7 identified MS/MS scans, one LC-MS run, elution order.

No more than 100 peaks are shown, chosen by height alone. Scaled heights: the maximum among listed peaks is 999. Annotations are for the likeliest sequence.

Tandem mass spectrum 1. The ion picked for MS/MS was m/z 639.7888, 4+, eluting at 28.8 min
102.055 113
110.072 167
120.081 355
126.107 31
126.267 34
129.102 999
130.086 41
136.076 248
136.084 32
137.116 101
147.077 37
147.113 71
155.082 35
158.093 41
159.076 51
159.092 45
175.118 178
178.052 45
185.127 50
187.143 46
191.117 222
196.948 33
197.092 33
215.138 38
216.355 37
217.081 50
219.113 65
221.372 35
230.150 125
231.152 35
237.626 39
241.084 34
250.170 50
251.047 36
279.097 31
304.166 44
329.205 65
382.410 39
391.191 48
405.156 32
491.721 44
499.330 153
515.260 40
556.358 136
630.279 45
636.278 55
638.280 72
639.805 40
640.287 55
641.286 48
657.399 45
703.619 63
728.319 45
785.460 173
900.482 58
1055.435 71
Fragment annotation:
120.08 → imm. F
175.12 → y_1
785.46 → y_8
110.07 → imm. H
499.33 → y_4
556.36 → y_5
230.15 → b_2
102.06 → imm. E
329.21 → y_6++
703.62 → y_19+++
900.48 → y_9
636.28 → y_17+++
250.17 → y_4++
657.40 → y_6
158.09 → y_1-NH3
515.26 → y_10++
231.15 → b_2 M+1
Peptide call: TKFASDDEHDEHDEN[Deamidated]GATGPVKR
Match confidence: highly likely, 90%
Runners-up: none in contention
Share of listed intensity explained: 37%

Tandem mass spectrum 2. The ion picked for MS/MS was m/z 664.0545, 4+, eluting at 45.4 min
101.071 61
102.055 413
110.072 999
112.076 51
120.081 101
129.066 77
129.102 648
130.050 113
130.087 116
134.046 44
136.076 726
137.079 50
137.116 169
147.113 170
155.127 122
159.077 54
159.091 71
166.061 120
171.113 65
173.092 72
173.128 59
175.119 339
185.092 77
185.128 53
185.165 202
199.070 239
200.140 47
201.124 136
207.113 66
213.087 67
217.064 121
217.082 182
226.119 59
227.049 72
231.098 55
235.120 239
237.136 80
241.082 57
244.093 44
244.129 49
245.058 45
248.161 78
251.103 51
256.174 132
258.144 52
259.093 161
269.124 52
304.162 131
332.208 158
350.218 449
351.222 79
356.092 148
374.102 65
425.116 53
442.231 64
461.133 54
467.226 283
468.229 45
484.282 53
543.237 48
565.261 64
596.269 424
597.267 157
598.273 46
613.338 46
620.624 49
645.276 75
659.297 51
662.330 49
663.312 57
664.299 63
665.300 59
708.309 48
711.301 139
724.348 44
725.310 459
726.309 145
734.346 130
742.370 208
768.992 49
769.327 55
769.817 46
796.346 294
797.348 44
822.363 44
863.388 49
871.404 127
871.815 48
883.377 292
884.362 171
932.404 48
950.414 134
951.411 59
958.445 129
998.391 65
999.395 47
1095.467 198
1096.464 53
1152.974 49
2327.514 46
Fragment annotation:
110.07 → imm. H
136.08 → imm. Y
725.31 → y_5
350.22 → b_3
596.27 → y_4
102.06 → imm. E
175.12 → y_1
796.35 → y_6
883.38 → y_7
467.23 → y_3
199.07 → int. TD-H2O
235.12 → int. HP
185.17 → a_2
1095.47 → y_9
217.08 → int. TD
259.09 → int. EE
332.21 → b_3-H2O
597.27 → y_4 M+1
726.31 → y_5 M+1
304.16 → y_2
237.14 → int. VH
351.22 → b_3 M+1
185.09 → int. PD-CO
213.09 → int. PD
442.23 → int. PTDK
241.08 → int. EE-H2O
231.10 → int. EE-CO
159.08 → int. SA
1096.46 → y_9 M+1
251.10 → int. YS
137.08 → imm. Y M+1
244.13 → int. DK
598.27 → y_4 M+2
468.23 → y_3 M+1
797.35 → y_6 M+1
Peptide call: LVHPTDKYSNKDC[Carbamidomethyl]PDSAEEYER
Match confidence: highly likely, 90%
Runners-up: none in contention
Share of listed intensity explained: 56%

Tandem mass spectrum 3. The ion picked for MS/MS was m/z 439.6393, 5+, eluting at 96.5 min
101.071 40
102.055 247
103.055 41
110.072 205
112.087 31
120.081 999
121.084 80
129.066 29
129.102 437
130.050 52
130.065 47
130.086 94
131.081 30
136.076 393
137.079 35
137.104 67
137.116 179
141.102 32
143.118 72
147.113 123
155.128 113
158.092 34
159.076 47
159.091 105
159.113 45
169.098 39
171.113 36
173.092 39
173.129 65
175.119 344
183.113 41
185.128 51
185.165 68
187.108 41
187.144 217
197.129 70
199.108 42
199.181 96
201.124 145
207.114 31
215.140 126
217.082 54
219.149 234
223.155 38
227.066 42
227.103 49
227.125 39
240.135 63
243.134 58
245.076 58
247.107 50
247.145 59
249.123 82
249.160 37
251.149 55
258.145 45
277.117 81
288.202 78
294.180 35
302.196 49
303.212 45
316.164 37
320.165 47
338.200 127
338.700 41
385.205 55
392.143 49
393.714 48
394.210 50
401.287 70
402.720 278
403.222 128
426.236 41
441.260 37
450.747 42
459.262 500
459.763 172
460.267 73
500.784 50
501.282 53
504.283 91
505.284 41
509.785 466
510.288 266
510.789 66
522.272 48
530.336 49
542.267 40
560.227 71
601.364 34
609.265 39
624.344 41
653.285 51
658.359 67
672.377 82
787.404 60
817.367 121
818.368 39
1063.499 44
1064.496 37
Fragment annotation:
120.08 → imm. F
459.26 → y_7++
509.79 → y_8++
175.12 → y_1
402.72 → y_6++
510.29 → y_8++ M+1
102.06 → imm. E
219.15 → a_2
459.76 → y_7++ M+1
403.22 → y_6++ M+1
338.20 → y_5++
504.28 → b_4
672.38 → b_6
121.08 → imm. F M+1
460.27 → y_7++ M+2
658.36 → y_5-NH3
510.79 → y_8++ M+2
787.40 → y_6-NH3
247.15 → b_2
501.28 → int. SERK
394.21 → y_6-NH3++
500.78 → y_8-H2O++
392.14 → int. FED
393.71 → y_6-H2O++
303.21 → y_2
1063.50 → b_9
450.75 → y_7-NH3++
426.24 → int. KEPA
505.28 → b_4 M+1
338.70 → y_5++ M+1
1064.50 → b_9 M+1
316.16 → int. PAF
158.09 → y_1-NH3
112.09 → imm. R-NH3
Peptide call: FVKEPAFEDITLESERKR
Match confidence: almost certain, 99%
Runners-up: none in contention
Share of listed intensity explained: 50%

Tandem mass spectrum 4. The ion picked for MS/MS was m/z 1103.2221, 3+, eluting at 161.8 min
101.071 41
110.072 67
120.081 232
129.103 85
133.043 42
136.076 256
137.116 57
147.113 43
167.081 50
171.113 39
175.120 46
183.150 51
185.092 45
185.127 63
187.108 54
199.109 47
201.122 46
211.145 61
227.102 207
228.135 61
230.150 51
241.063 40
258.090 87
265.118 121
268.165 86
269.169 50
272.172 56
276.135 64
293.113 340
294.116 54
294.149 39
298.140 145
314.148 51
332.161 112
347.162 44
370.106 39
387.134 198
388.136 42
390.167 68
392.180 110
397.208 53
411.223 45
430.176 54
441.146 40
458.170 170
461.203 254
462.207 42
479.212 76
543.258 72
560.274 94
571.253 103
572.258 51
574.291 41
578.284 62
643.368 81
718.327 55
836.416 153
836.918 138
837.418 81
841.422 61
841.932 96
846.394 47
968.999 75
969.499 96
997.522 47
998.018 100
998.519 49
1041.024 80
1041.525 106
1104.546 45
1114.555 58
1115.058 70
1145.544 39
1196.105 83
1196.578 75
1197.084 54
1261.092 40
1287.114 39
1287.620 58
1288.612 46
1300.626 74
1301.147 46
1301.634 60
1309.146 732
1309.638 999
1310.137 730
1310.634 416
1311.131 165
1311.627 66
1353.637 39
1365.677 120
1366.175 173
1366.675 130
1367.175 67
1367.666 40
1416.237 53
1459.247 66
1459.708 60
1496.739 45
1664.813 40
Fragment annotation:
1309.64 → y_25++ M+1
1309.15 → y_25++
1310.14 → y_25++ M+2
1310.63 → y_25++ M+3
293.11 → b_2
136.08 → imm. Y
461.20 → b_4-H2O
120.08 → imm. F
227.10 → int. PE
1366.18 → y_26++ M+1
1366.68 → y_26++ M+2
265.12 → a_2
1365.68 → y_26++
392.18 → b_3
1041.53 → y_21++ M+1
998.02 → y_20++ M+1
969.50 → y_19++ M+1
560.27 → b_5-H2O
1196.11 → y_23++
1041.02 → y_21++
479.21 → b_4
969.00 → y_19++
1300.63 → y_25-NH3++
1115.06 → y_22++ M+1
390.17 → int. PEY
1367.18 → y_26++ M+3
578.28 → b_5
841.42 → y_16++
211.15 → int. IP
1114.56 → y_22++
272.17 → y_2
294.12 → b_2 M+1
187.11 → int. VS
314.15 → int. GNAA
183.15 → int. IP-CO
998.52 → y_20++ M+2
997.52 → y_20++
199.11 → int. TP
175.12 → y_1
462.21 → b_4-H2O M+1
1664.81 → y_16-NH3
1353.64 → b_12-H2O
171.11 → int. TP-CO
Peptide call: YEVSVIPEYFSGPGTPLTGNAATEEVRGNPR
Match confidence: almost certain, 99%
Runners-up: none in contention
Share of listed intensity explained: 63%

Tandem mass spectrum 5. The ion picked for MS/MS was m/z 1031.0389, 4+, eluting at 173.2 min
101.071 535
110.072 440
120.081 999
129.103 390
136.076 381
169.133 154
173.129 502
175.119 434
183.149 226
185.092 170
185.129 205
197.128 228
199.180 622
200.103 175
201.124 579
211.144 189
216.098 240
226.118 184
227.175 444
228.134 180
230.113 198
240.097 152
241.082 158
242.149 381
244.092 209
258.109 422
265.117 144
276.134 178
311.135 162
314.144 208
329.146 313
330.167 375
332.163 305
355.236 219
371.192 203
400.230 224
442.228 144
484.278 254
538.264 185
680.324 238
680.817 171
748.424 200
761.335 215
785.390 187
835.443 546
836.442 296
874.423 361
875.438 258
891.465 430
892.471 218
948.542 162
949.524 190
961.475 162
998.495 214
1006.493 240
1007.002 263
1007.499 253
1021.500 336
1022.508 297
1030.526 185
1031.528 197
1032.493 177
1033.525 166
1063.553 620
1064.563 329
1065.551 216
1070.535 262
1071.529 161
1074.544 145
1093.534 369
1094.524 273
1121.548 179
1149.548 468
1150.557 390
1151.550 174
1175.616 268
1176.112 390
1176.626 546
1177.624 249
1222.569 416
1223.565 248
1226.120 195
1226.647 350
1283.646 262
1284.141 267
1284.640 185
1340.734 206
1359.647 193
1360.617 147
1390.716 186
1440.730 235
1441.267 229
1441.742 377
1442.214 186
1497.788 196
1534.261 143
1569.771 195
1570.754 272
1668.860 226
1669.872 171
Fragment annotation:
120.08 → imm. F
199.18 → a_2
101.07 → imm. Q
227.18 → b_2
110.07 → imm. H
175.12 → y_1
891.47 → y_8
1222.57 → y_11
1176.11 → y_22++ M+1
1441.74 → b_27-NH3++
1093.53 → y_10
329.15 → int. QEA
332.16 → int. LM[Oxidation]A
1175.62 → y_22++
1284.14 → y_24++ M+1
1070.54 → y_20++
1283.65 → y_24++
484.28 → b_4
1007.50 → y_9 M+1
1223.57 → y_11 M+1
1006.49 → y_9
680.32 → y_12++
1440.73 → y_27++
1441.27 → b_27-H2O++
400.23 → y_3
355.24 → b_3
892.47 → y_8 M+1
314.14 → int. AQN
371.19 → int. LQE
1569.77 → y_14
1226.12 → y_23++
1359.65 → y_12
785.39 → y_14++
538.26 → y_10-H2O++
1284.64 → y_24++ M+2
228.13 → int. GGL
311.14 → int. QEA-H2O
442.23 → int. LQEA
Peptide call: ILQEAQNLM[Oxidation]ALTNVDTPLKGGLNTPLHESDFSGVTPQR
Match confidence: almost certain, 99%
Runners-up: none in contention
Share of listed intensity explained: 42%

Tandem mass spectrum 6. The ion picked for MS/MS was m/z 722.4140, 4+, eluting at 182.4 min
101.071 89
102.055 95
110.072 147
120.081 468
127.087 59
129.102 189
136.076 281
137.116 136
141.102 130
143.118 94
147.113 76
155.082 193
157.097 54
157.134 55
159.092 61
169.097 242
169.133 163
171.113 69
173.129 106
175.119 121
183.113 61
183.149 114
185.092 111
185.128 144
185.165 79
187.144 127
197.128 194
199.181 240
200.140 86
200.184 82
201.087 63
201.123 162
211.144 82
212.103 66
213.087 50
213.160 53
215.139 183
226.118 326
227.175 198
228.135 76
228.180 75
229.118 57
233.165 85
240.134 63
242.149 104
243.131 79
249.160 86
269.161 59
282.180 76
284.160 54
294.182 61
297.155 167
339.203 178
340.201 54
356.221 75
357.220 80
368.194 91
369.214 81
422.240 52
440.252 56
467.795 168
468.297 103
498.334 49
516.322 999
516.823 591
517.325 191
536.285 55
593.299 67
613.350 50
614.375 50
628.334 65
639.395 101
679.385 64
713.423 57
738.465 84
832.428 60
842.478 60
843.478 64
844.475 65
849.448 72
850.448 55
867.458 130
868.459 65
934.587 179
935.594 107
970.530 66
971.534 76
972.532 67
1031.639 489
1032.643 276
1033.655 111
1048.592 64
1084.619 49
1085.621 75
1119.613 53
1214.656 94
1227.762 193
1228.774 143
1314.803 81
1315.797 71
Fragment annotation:
516.32 → y_9++
516.82 → y_9++ M+1
1031.64 → y_9
226.12 → int. APG
1032.64 → y_9 M+1
1227.76 → y_11
517.33 → y_9++ M+2
934.59 → y_8
339.20 → int. PLQ
467.80 → y_8++
297.16 → int. AAPG
110.07 → imm. H
1228.77 → y_11 M+1
867.46 → b_9
175.12 → y_1
1033.66 → y_9 M+2
935.59 → y_8 M+1
468.30 → y_8++ M+1
639.40 → y_5
368.19 → int. PGAAA
101.07 → imm. Q
738.47 → y_6
369.21 → int. PALS
1314.80 → y_12
282.18 → int. PAL
849.45 → b_9-H2O
1315.80 → y_12 M+1
868.46 → b_9 M+1
628.33 → b_6
240.13 → int. PAA
294.18 → int. PVP
440.25 → int. PLQT
850.45 → b_9-H2O M+1
284.16 → int. SPV
Peptide call: TSPLQTPAAPGAAAGPALSPVPPVVHLTLR
Match confidence: highly likely, 90%
Runners-up: none in contention
Share of listed intensity explained: 47%

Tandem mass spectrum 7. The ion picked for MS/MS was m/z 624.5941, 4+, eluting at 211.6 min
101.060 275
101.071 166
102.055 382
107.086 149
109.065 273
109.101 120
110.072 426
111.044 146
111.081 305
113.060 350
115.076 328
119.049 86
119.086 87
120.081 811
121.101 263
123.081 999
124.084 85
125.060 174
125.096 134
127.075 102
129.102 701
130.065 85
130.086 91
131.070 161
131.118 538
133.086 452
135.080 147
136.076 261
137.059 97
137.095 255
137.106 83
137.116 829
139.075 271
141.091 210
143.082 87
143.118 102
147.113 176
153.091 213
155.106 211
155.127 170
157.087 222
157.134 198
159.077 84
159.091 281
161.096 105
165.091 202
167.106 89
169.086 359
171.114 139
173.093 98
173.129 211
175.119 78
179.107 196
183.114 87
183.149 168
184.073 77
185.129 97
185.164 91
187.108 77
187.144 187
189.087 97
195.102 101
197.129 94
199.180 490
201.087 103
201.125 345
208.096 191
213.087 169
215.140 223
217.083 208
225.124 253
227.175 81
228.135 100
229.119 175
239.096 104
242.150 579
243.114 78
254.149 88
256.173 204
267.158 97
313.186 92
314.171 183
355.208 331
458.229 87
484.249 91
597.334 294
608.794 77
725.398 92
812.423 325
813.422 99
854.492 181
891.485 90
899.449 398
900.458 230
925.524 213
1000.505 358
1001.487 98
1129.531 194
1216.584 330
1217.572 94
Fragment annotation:
129.10 → y_1-H2O
242.15 → b_2
110.07 → imm. H
899.45 → y_8
102.06 → imm. E
1000.51 → y_9
201.13 → y_2-NH3
355.21 → y_3
1216.58 → y_11
812.42 → y_7
597.33 → y_5
225.12 → b_2-NH3
900.46 → y_8 M+1
1129.53 → y_10
314.17 → int. LEA
147.11 → y_1
101.07 → imm. Q
813.42 → y_7 M+1
313.19 → b_3
725.40 → y_6
484.25 → y_4
130.09 → y_1-NH3
608.79 → y_11++
Peptide call: LQAAVEKLLEAISETSSQLEHAK
Match confidence: almost certain, 99%
Runners-up: none in contention
Share of listed intensity explained: 29%

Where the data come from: The sample was obtained from Homo sapiens. FFPE punches deparaffinized, lysed in SDS/DTT, mixed with heavy super-SILAC lysate of five breast cell lines, FASP trypsin digestion, peptide fractionation into about six fractions, LC-MS/MS on Q Exactive. Sample conditions: material: breast tumour tissue (FFPE) spiked with super-SILAC mix. Protease: trypsin. Fragmented by HCD.